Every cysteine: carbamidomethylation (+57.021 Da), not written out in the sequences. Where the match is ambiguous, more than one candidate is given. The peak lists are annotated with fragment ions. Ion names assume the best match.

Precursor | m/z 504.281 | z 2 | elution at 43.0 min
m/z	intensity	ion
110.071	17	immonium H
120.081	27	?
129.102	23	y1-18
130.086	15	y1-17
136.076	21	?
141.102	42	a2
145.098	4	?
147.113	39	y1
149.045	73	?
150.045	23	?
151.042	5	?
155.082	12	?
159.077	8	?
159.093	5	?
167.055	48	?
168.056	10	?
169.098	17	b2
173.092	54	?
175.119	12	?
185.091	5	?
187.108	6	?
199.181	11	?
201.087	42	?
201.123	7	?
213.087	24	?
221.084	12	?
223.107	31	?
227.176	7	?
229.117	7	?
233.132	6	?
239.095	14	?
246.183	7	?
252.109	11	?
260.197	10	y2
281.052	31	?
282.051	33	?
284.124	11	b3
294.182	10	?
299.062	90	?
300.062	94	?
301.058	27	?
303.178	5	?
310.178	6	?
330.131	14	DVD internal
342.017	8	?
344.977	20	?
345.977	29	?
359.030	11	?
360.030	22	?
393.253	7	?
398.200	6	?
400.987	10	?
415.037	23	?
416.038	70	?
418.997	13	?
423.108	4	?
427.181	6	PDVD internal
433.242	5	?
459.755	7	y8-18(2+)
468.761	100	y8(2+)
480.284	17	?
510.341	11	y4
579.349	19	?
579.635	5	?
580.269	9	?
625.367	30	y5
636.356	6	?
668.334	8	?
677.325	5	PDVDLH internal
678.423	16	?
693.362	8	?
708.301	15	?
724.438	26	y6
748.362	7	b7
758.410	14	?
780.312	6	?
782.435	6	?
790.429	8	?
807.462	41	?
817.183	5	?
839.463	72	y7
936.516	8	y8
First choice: APDVDLHLK (99%)
Mods: none
Intensity explained: 28%
Backbone bonds with an ion: 7 of 8
Species: Homo sapiens
Measured neutral mass: 1006.547 Da
Peptide ends: one end was not made by the enzyme
Residues whose order the peaks leave open: L6-H7

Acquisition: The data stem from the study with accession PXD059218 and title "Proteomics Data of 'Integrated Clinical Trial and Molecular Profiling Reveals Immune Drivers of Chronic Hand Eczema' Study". Sample source (organism): Homo sapiens. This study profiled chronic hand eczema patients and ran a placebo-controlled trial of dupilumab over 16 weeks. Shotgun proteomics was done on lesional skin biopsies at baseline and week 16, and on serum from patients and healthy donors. Experimental condition: material: skin. Protease for the digest: trypsin. How were the spectra acquired? On Orbitrap Exploris 480, using HCD.